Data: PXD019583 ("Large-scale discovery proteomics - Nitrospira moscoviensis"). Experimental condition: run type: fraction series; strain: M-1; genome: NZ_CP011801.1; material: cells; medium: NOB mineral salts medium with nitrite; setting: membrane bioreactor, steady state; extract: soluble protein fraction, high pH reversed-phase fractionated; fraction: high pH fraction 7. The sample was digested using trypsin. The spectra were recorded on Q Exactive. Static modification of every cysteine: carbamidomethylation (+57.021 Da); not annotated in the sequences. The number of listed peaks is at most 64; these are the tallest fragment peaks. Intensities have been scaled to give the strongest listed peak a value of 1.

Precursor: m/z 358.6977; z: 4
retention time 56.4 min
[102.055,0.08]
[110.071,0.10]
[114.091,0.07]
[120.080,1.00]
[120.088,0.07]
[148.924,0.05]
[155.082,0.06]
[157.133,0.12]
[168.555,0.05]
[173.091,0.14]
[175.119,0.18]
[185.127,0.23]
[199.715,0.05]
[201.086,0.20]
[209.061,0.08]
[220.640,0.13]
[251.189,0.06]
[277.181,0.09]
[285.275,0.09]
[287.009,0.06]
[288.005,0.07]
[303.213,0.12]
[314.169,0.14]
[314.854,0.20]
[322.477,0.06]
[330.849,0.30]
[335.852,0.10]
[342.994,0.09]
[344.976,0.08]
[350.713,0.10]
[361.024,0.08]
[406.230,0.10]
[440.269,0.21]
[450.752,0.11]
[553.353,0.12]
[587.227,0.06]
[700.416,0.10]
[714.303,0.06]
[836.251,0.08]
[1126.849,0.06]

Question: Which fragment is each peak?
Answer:
m/z 120.080: Imm-F
m/z 185.127: b2
m/z 440.269: y3
m/z 201.086: internal AE
m/z 175.119: y1
m/z 173.091: internal AE-CO
m/z 314.169: b3
m/z 220.640: y3^2
m/z 553.353: y4
m/z 157.133: a2
m/z 303.213: y2
m/z 450.752: y7^2
m/z 110.071: Imm-H
m/z 700.416: y5
m/z 350.713: y5^2
m/z 406.230: y6-H2O^2
m/z 277.181: y4^2
m/z 102.055: Imm-E

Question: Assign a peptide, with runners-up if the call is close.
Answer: LAEAFAEFLHKR [secure]